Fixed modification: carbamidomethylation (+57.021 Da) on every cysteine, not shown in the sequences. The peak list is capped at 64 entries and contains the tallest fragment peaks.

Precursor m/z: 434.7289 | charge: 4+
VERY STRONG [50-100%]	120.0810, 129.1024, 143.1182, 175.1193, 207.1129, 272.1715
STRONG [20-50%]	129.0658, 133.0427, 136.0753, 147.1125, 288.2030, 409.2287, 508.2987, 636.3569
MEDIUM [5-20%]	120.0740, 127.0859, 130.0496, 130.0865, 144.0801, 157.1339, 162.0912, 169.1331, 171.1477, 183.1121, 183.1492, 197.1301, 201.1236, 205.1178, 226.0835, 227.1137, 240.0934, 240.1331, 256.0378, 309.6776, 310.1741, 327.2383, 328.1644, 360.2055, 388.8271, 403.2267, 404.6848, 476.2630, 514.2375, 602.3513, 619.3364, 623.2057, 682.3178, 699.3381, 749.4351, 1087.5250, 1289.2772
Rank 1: KVVEECNQIQVHPR
P(correct): 0.99
Elemental formula: C73H122N24O23S
Monoisotopic mass: 1734.8835 Da
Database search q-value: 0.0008
Residues whose order the peaks leave open: K1-V3, E4-Q8
Interpreted peaks:
m/z 175.1193: y1 +R
m/z 272.1715: y2 +P
m/z 409.2287: y3 +H
m/z 205.1178: y3^2+
m/z 508.2987: y4 +V
m/z 636.3569: y5 +Q
m/z 749.4351: y6 +I
m/z 327.2383: b3 +KVV
m/z 619.3364: y5-NH3
m/z 133.0427: immonium C(cam)

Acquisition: Digestion of the proteins employed trypsin. Fragment spectra were generated by HCD and measured on Q Exactive.